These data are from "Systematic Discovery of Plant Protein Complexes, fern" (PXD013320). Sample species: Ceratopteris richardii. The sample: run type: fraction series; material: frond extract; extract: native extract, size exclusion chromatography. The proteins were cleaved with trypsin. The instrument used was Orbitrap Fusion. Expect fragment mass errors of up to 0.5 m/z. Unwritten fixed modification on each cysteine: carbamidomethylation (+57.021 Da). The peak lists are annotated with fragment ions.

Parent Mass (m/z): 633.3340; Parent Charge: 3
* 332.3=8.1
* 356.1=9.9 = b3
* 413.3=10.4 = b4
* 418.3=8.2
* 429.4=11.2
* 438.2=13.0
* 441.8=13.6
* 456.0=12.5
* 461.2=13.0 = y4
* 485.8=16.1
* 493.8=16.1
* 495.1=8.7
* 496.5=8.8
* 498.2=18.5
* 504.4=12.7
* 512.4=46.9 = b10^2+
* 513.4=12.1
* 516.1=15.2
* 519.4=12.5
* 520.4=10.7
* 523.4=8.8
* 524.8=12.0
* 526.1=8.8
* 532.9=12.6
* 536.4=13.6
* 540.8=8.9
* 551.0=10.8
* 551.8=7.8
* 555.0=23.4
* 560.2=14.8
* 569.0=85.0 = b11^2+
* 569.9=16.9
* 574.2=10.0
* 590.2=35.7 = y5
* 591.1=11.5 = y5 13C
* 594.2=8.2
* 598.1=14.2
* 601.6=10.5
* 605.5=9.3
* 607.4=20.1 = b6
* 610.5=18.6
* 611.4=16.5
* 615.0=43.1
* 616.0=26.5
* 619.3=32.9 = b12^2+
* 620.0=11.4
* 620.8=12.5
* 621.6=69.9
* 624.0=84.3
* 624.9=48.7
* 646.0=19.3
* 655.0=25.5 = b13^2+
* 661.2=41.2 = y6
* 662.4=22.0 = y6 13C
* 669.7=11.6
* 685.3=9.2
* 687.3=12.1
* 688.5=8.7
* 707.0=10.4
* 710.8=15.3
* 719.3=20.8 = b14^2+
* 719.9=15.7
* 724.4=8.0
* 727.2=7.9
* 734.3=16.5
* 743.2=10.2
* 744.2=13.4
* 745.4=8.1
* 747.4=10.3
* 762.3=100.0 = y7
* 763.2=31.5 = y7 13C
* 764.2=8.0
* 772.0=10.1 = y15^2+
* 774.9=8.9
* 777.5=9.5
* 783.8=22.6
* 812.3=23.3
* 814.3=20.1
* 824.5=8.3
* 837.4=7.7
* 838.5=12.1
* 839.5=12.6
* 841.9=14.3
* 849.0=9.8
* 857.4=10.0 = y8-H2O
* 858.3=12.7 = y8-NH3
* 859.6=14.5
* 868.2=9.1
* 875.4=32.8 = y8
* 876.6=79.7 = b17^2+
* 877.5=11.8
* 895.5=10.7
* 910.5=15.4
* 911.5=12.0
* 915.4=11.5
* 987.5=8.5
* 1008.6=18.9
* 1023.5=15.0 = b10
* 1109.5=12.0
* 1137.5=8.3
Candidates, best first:
1. KQVGPPSSEILTAEEGQK, probability 99%
Molecular formula: C81H136N22O30 | Calculated mass: 1896.9793 Da | Intensity explained: 36%